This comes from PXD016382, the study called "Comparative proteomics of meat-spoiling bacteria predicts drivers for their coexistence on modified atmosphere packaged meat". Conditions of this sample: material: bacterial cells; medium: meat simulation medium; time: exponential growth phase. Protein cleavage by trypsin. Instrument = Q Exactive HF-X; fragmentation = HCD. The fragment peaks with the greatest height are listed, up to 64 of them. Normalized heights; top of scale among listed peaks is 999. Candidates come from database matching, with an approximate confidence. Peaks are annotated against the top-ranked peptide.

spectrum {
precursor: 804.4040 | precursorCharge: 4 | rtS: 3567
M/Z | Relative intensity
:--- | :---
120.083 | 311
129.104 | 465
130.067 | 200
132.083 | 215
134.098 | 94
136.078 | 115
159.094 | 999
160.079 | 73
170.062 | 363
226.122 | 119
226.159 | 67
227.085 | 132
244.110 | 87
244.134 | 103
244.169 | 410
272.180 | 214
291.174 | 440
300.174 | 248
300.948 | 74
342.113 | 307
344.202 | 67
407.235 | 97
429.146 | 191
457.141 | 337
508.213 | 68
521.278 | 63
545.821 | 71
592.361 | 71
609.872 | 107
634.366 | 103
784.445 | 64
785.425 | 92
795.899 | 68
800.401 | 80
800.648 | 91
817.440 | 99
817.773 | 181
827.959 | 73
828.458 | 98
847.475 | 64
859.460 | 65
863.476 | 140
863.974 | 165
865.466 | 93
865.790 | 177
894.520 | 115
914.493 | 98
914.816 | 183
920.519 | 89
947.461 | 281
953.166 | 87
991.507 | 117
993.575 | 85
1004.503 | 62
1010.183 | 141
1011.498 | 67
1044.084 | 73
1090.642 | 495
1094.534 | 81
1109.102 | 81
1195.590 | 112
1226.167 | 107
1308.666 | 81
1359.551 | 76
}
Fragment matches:
ion	m/z
y2	244.169
y3	407.235
y4	521.278
y5	634.366
y7	894.520
y9	1090.642
y9(2+)	545.821
y10(2+)	609.872
y13(2+)	784.445
y14(2+)	827.959
y15(2+)	863.476
y18(2+)	1044.084
y21(3+)	817.440
y23(3+)	865.466
y24(3+)	914.493
y27(3+)	1010.183
b2	244.110
y1-H2O	129.104
y2-H2O	226.159
internal-PVF	344.202
imm. F	120.083
imm. Y	136.078
imm. W	159.094
y21(3+) iso1	817.773
y14(2+) iso1	828.458
y15(2+) iso1	863.974
ID: WGDDFGSPHETFIASSFDKPVFILNYPK (probable, 90%)
Modifications: none | Calculated mass: 3213.5448 Da | Precursor mass error: +13.1 ppm | Matched intensity: 47% | Bond coverage: 16 of 27